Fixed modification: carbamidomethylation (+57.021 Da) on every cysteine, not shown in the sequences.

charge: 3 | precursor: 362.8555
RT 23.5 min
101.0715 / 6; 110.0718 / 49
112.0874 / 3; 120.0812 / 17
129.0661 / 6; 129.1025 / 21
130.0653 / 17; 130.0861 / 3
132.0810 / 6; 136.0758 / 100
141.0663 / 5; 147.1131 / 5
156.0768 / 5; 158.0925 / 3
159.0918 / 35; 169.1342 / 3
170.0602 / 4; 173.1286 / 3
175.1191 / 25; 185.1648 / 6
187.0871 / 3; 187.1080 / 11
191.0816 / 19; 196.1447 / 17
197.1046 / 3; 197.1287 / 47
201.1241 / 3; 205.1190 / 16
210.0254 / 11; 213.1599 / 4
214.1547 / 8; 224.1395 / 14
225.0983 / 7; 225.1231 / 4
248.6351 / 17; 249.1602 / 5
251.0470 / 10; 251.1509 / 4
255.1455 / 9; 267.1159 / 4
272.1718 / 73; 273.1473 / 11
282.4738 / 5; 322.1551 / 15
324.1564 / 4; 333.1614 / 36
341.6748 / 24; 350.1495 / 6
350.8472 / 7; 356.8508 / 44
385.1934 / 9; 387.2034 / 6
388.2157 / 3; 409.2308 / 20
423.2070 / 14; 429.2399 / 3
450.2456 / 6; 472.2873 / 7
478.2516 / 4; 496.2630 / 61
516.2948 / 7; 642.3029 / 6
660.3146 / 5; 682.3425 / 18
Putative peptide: QLYWSHPR
Match confidence: firm, 99%
Modified residues: none; Calculated mass: 1085.5407 Da; Source protein: Small ribosomal subunit protein uS14 (RPS29, P62273); Organism: Homo sapiens; Order not fixed by the main ion series: Q1-L2
Interpreted peaks:
m/z 175.1191: y1
m/z 272.1718: y2
m/z 409.2308: y3
m/z 205.1190: y3 2+
m/z 496.2630: y4
m/z 248.6351: y4 2+
m/z 682.3425: y5
m/z 341.6748: y5 2+
m/z 423.2070: y6 2+
m/z 282.4738: y6 3+
m/z 158.0925: y1-NH3
m/z 255.1455: y2-NH3
m/z 478.2516: y4-H2O
m/z 333.1614: y5-NH3 2+
m/z 224.1395: b2-H2O
m/z 225.1231: b2-NH3
m/z 387.2034: b3-H2O
m/z 660.3146: b5-H2O
m/z 101.0715: a1
m/z 214.1547: a2
m/z 356.8508: prec-H2O 3+
m/z 197.1046: int. SH-CO
m/z 225.0983: int. SH
m/z 322.1551: int. YW-CO
m/z 350.1495: int. YW
m/z 110.0718: imm(H)
m/z 112.0874: imm(R-NH3)
m/z 136.0758: imm(Y)
m/z 159.0918: imm(W)

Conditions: Species sampled: Homo sapiens. Recorded for this sample: strain: HUVEC; material: endothelial cell lysate immunoprecipitate; treatment: untreated; time: 0 min; method: nanoLC-MS/MS Q Exactive, label-free DDA. Method used for fragmentation: HCD.